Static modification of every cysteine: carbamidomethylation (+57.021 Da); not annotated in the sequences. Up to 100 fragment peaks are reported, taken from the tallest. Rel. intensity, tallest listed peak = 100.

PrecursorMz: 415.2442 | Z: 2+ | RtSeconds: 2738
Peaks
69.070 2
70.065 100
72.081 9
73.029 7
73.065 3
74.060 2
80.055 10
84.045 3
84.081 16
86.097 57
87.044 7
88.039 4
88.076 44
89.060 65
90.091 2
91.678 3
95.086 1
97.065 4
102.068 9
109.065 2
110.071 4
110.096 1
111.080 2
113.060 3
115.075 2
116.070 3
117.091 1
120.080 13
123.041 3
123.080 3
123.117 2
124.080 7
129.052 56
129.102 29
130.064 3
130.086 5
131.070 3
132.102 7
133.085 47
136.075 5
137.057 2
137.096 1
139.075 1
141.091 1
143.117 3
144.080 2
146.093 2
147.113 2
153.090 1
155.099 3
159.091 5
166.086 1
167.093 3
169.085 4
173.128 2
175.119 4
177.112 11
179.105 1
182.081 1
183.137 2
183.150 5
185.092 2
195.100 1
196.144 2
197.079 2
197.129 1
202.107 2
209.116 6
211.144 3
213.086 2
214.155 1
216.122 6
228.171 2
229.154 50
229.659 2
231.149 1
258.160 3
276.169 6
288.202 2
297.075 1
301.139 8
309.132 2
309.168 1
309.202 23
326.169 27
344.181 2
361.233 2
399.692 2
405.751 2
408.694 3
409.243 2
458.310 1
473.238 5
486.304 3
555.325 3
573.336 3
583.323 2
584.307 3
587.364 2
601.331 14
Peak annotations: [(132.102, "y_1 +L"), (229.154, "y_2 +P"), (344.181, "y_3 +D"), (276.169, "b_2 +KF"), (486.304, "b_4 +PL"), (601.331, "b_5 +D"), (211.144, "y_2-H2O"), (326.169, "y_3-H2O"), (258.160, "b_2-H2O"), (583.323, "b_5-H2O"), (584.307, "b_5-NH3"), (458.310, "a_4"), (573.336, "a_5"), (473.238, "FPLD internal"), (70.065, "Imm-P"), (84.081, "Imm-K-NH3"), (86.097, "Imm-L/I"), (88.039, "Imm-D"), (120.080, "Imm-F")]
Putative peptide: KFPLDPL
Conf.: 90%
PTMs: none
Error: -0.8 ppm
Backbone bonds with an ion: 4 of 6
Precursor neutral mass: 828.474 Da
Cleavage: one end was not made by the enzyme
Order not fixed by the main ion series: K1-F2, P3-L4

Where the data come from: Runs compare knockout and wild-type samples across two acquisition batches. The later batch pairs liver and lung samples from individual knockout and wild-type animals; the earlier batch splits samples into H and L groups. Conditions of this sample: material: liver. Digested with trypsin. Spectra were acquired by HCD fragmentation.